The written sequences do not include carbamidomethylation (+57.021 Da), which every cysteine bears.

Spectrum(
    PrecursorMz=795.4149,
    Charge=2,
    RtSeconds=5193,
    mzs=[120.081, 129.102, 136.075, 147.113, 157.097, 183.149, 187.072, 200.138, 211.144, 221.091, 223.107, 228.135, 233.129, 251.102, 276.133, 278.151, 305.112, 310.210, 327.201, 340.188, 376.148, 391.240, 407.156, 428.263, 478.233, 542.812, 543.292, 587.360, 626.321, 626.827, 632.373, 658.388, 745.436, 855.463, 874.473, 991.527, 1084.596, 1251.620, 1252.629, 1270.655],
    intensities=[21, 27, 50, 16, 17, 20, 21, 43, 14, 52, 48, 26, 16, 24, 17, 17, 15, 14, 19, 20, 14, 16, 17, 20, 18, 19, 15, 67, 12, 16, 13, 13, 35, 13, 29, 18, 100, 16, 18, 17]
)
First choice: YGVGEPLESAPVLMK (confident)
PTMs: none
Molecular formula: C72H116N16O22S
Error: -1.2 ppm
Cleavages seen: 10 of 14
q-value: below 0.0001
Source protein: Titin (Ttn, A0A8I5ZUN3)
Position in protein: 24124-24138
Protein's organism: Rattus norvegicus
Fragment assignments:
147.113,y1
278.151,y2
391.240,y3
587.360,y5
658.388,y6
745.436,y7
874.473,y8
1084.596,y10
542.812,y10(2+)
1270.655,y12
221.091,b2
129.102,y1-18
626.827,y12-18(2+)
157.097,GV internal
183.149,PL-28 internal
187.072,GE internal
211.144,PL internal
310.210,PVL internal
340.188,EPL internal
136.075,immonium Y

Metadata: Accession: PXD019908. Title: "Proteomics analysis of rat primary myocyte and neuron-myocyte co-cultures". The sample was taken from Rattus norvegicus. Enzyme used for proteolysis: trypsin. Instrument used: Q Exactive.